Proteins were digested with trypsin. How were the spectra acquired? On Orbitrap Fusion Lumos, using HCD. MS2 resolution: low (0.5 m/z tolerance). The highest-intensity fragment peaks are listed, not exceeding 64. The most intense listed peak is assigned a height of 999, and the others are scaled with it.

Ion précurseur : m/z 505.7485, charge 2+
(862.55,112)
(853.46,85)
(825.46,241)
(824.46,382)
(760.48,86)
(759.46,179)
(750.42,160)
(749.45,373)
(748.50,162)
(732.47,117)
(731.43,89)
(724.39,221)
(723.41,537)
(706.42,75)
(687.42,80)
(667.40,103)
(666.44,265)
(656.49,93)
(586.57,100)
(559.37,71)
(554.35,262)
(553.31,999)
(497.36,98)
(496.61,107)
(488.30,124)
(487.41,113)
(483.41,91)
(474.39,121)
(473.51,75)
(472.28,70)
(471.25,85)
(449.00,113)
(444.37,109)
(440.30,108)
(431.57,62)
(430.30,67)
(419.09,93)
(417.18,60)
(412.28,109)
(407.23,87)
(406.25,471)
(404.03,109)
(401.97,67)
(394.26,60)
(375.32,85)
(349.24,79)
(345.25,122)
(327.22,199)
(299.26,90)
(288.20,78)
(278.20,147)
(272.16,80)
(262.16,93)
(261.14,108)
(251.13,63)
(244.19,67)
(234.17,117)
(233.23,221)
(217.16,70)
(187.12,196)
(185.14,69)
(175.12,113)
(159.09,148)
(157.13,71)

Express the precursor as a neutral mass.
Applying (m/z − 1.00728) × 2 yields 1009.482 Da.

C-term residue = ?
Arginine (R)

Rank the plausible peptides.
1. GETGLFGSSR - 99%

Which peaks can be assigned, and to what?
y1-18 157.13, a2 159.09, y1 175.12, b2 187.12, y2-18 244.19, y2 262.16, b3 288.20, b4-18 327.22, b4 345.25, y3 349.24, y4 406.25, y4 13C 407.23, a5 430.30, b5-18 440.30, y5 553.31, y5 13C 554.35, y6 666.44, y6 13C 667.40, y7-17 706.42, y7 723.41, y7 13C 724.39, b8-18 731.43, b8 749.45, b8 13C 750.42, y8 824.46, y8 13C 825.46